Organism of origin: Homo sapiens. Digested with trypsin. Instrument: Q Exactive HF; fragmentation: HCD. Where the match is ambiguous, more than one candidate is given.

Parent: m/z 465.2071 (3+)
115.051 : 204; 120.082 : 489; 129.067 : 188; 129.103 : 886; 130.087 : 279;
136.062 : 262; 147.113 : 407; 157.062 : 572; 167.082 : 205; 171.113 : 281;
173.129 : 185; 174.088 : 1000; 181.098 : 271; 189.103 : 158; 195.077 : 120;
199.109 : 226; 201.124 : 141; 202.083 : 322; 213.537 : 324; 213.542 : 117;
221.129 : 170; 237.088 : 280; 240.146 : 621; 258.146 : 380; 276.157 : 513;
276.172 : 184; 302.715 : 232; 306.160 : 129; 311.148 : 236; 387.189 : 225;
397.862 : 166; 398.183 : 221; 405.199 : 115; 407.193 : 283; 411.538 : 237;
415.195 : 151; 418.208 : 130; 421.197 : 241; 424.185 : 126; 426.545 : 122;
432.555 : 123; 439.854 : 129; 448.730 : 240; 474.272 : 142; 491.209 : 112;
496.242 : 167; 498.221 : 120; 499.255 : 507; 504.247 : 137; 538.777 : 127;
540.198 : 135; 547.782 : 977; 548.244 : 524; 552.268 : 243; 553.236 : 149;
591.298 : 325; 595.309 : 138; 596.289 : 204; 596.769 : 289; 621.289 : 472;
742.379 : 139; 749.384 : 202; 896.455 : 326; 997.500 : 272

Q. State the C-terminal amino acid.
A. Lysine, symbol K.

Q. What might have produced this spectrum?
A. NSPTFKS(+79.97)FEEK
P(correct): 99%
Other contenders: none found

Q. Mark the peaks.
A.
ion	m/z
imm F	120.082
y1-H2O	129.103
y1-NH3	130.087
y1	147.113
internal-PT-CO	171.113
a2	174.088
internal-PT-H2O	181.098
internal-PT	199.109
b2	202.083
y2-H2O	258.146
y2	276.157
internal-FK	276.172
y5-H3PO4++	311.148
y3-H2O	387.189
y9+++	398.183
y3	405.199
y6++	424.185
y7-H3PO4++	448.730
internal-PTFK	474.272
y8-H3PO4++	499.255
y9-H3PO4++	547.782
y8++	548.244
y4	552.268
y10-H3PO4++	591.298
y9++	596.769
y5-H3PO4	621.289
y6-H3PO4	749.384
y7-H3PO4	896.455
y8-H3PO4	997.500